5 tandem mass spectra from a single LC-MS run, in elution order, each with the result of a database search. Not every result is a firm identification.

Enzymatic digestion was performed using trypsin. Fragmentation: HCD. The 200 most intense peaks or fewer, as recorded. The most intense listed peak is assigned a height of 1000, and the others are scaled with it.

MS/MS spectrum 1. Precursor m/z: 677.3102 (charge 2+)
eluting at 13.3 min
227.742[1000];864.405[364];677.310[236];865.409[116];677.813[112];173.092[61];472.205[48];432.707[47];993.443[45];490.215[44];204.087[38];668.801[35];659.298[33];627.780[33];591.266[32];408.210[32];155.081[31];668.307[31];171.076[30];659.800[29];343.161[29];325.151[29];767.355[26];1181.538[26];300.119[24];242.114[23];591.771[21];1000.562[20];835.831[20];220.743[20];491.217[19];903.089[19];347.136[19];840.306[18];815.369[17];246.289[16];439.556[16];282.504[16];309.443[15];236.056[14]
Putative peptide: ATSTEPSNSASSSK (90%)
What each peak is: y4 (408.210); y8 (767.355); y9 (864.405); y9++ (432.707); y10 (993.443); y12 (1181.538); y12++ (591.266); b2 (173.092); b5 (490.215); b2-H2O (155.081); b3-H2O (242.114); b4-H2O (343.161); b5-H2O (472.205); precursor-H2O++ (668.307); precursor-NH3++ (668.801); precursor++ (677.310); b5 iso1 (491.217); y12++ iso1 (591.771); precursor++ iso1 (677.813); y9 iso1 (865.409)

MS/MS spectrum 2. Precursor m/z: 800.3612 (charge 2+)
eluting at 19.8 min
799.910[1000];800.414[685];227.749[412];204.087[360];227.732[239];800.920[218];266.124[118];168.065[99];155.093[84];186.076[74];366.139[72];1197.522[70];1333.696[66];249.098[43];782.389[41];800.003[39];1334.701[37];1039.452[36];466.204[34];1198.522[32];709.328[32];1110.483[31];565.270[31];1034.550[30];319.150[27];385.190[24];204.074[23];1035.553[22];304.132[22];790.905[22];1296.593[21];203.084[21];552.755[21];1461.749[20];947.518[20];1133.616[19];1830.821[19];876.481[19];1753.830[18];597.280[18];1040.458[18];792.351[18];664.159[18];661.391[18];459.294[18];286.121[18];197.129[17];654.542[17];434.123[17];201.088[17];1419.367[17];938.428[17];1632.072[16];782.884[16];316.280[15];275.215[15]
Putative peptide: MATVSASNETESSSAK (90%)
What each peak is: y7 (709.328); y10 (1039.452); y11 (1110.483); y12 (1197.522); y13 (1296.593); b2 (203.084); b3 (304.132); b3-H2O (286.121); b4-H2O (385.190); y10 iso1 (1040.458); y12 iso1 (1198.522)
Probable second peptide in the scan: HQAEVSGTQTTAQLK/2 at m/z 799.91, with b2 (266.124); y4 (459.294); b4 (466.204); b5 (565.270); y6 (661.391); b9 (938.428); y9 (947.518); y10 (1034.550); y11 (1133.616); y13 (1333.696); y14 (1461.749)

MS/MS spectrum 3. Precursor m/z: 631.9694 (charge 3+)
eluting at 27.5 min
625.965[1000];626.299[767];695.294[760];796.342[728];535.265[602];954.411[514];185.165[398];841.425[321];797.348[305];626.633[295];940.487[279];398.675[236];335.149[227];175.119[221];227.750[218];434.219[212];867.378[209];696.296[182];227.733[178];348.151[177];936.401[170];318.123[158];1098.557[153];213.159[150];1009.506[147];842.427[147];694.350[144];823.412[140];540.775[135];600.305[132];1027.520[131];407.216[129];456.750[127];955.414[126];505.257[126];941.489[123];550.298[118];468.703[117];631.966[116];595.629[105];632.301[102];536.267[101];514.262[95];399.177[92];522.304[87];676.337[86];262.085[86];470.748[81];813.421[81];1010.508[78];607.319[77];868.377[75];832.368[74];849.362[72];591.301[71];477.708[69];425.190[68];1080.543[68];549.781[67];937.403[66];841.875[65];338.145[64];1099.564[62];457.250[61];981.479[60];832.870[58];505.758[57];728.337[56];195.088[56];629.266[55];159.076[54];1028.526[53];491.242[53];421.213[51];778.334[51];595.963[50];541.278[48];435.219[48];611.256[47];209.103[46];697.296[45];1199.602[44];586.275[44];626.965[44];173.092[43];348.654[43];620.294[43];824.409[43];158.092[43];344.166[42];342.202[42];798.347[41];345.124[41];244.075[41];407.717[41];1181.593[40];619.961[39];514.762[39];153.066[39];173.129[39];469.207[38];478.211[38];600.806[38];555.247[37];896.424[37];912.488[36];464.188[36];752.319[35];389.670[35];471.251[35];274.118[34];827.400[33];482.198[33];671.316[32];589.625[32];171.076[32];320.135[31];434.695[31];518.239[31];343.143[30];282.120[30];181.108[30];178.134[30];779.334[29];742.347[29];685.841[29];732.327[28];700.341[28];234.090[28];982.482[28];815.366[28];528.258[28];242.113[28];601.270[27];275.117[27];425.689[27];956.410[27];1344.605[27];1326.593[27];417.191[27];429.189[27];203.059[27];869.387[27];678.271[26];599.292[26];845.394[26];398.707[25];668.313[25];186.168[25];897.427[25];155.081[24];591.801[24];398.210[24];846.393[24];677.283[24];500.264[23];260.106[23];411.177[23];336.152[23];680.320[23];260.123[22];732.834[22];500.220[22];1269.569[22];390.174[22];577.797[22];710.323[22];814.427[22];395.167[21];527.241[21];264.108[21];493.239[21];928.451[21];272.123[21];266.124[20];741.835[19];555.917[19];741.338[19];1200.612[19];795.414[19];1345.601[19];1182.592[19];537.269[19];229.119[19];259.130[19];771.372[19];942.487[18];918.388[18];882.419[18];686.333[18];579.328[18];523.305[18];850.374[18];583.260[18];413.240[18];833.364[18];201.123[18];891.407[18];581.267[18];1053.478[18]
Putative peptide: LVEAHGSFVSATC(+57.02)TVC(+57.02)R (99%)
What each peak is: y1 (175.119); y2 (335.149); y3 (434.219); y4 (535.265); y5 (695.294); y5++ (348.151); y6 (796.342); y6++ (398.675); y7 (867.378); y8 (954.411); y8++ (477.708); y9 (1053.478); y9++ (527.241); y12 (1344.605); y13++ (741.338); b2 (213.159); b3 (342.202); b4 (413.240); b5 (550.298); b6 (607.319); b7 (694.350); b8 (841.425); b8++ (421.213); b9 (940.487); b9++ (470.748); b10 (1027.520); b10++ (514.262); b11 (1098.557); b11++ (549.781); b12 (1199.602); b12++ (600.305); b13++ (680.320); y1-NH3 (158.092); y2-NH3 (318.123); y3-NH3 (417.191); y4-NH3 (518.239); y4-H2O++ (259.130); y5-H2O (677.283); y5-NH3 (678.271); y6-H2O (778.334); y6-H2O++ (389.670); y7-H2O (849.362); y7-H2O++ (425.190); y8-H2O (936.401); y8-H2O++ (468.703); y11-H2O (1269.569); y12-H2O (1326.593); y13-H2O++ (732.327); y15-H2O++ (832.368); b7-H2O (676.337); b8-H2O (823.412); b10-H2O (1009.506); b10-H2O++ (505.257); b11-H2O (1080.543); b11-H2O++ (540.775); b12-H2O (1181.593); b12-H2O++ (591.301); b13-H2O++ (671.316); b15-H2O++ (771.372); a2 (185.165); a5 (522.304); a8 (813.421); a9 (912.488); precursor-H2O+++ (625.965); precursor+++ (631.966); internal-AT-H2O (155.081); internal-SA (159.076); internal-AT (173.092); internal-TV-CO (173.129); internal-AH-CO (181.108); internal-HG (195.088); internal-TV (201.123); internal-AH (209.103); internal-VE (229.119); internal-TC(+57.02)-CO (234.090); internal-SAT-H2O (242.113); internal-TC(+57.02)-H2O (244.075); internal-VC(+57.02) (260.106); internal-SAT (260.123); internal-TC(+57.02) (262.085); internal-HGS-H2O (264.108); internal-AHG (266.124); internal-HGS (282.120); internal-EAH-H2O (320.135); internal-EAH (338.145); internal-EAHG (395.167); internal-HGSF (429.189); a2 iso1 (186.168); y2 iso1 (336.152); y5++ iso1 (348.654); y6-H2O++ iso1 (390.174); y6++ iso1 (399.177); y7-H2O++ iso1 (425.689); y3 iso1 (435.219); y8-H2O++ iso1 (469.207); b9++ iso1 (471.251); y8++ iso1 (478.211); b10-H2O++ iso1 (505.758); b10++ iso1 (514.762); a5 iso1 (523.305); y4 iso1 (536.267); y4 iso2 (537.269); b11-H2O++ iso1 (541.278); b12-H2O++ iso1 (591.801); b12++ iso1 (600.806); precursor-H2O+++ iso1 (626.299); precursor-H2O+++ iso2 (626.633); precursor-H2O+++ iso3 (626.965); precursor+++ iso1 (632.301); y5 iso1 (696.296); y5 iso2 (697.296); y13-H2O++ iso1 (732.834); y13++ iso1 (741.835); y6-H2O iso1 (779.334); y6 iso1 (797.348); y6 iso2 (798.347); a8 iso1 (814.427); b8-H2O iso1 (824.409); y15-H2O++ iso1 (832.870); b8 iso1 (842.427); y7 iso1 (868.377); y7 iso2 (869.387); y8-H2O iso1 (937.403); b9 iso1 (941.489); b9 iso2 (942.487); y8 iso1 (955.414); y8 iso2 (956.410); b10-H2O iso1 (1010.508); b10 iso1 (1028.526); b11 iso1 (1099.564); b12-H2O iso1 (1182.592); b12 iso1 (1200.612); y12 iso1 (1345.601)

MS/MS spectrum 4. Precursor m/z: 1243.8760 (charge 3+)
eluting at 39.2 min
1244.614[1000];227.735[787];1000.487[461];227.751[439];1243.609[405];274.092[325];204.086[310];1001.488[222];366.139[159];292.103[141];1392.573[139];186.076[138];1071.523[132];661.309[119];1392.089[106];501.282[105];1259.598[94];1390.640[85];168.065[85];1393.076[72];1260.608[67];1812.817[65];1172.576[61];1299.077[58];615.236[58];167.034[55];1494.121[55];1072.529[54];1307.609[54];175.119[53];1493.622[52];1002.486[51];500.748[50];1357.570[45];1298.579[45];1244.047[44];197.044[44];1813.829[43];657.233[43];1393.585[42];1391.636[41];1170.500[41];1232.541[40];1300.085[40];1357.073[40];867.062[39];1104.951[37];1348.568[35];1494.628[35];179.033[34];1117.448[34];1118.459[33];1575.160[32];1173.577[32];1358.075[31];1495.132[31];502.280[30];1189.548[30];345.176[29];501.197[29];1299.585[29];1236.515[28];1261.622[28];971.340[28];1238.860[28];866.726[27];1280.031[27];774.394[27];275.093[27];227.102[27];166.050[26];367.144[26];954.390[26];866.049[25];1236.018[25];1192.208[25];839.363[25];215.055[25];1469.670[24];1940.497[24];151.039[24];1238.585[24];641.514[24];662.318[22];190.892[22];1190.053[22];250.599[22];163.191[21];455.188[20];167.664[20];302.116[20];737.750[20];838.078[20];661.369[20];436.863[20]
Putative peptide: GAEQDNPNQYSWGENYAASSGLMSTAPELC(+57.02)PTQR (90%)
What each peak is: y1 (175.119); y4 (501.282); y5 (661.309); y6 (774.394); y8 (1000.487); y8++ (500.748); y9 (1071.523); y10 (1172.576); y11 (1259.598); y12 (1390.640); b5 (501.197); b6 (615.236); b9 (954.390); b10 (1117.448); y24-NH3++ (1298.579); internal-SSGL (345.176); internal-QDNP (455.188); y4 iso1 (502.280); y5 iso1 (662.318); y8 iso1 (1001.488); y8 iso2 (1002.486); y9 iso1 (1072.529); b10 iso1 (1118.459); y10 iso1 (1173.577); y11 iso1 (1260.608); y24-NH3++ iso1 (1299.077); y24-NH3++ iso2 (1299.585); y24-NH3++ iso3 (1300.085); y12 iso1 (1391.636)

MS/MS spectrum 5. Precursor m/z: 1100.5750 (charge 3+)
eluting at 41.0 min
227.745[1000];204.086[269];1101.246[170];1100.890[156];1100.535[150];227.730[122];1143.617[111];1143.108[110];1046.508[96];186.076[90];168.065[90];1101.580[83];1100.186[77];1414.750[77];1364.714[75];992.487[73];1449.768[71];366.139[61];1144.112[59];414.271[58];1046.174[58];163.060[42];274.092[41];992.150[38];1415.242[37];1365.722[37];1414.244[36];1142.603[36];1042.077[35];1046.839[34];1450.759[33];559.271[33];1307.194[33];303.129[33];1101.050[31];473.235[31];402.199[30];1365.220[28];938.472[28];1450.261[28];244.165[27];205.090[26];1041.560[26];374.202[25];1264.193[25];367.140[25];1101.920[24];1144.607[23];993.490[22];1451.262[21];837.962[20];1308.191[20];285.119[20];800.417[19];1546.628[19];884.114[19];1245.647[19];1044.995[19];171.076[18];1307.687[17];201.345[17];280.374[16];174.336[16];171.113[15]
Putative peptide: STNVAVDSGGFDELGGLLKPTVASQNQSLPVAK (60%)
What each peak is: y4 (414.271); y11 (1142.603); y26++ (1307.194); y27++ (1364.714); y28++ (1414.244); y29++ (1449.768); b3 (303.129); b4 (402.199); b5 (473.235); b2-H2O (171.076); b3-H2O (285.119); a4 (374.202); y26++ iso1 (1307.687); y26++ iso2 (1308.191); y27++ iso1 (1365.220); y27++ iso2 (1365.722); y28++ iso1 (1414.750); y28++ iso2 (1415.242); y29++ iso1 (1450.261); y29++ iso2 (1450.759); y29++ iso3 (1451.262)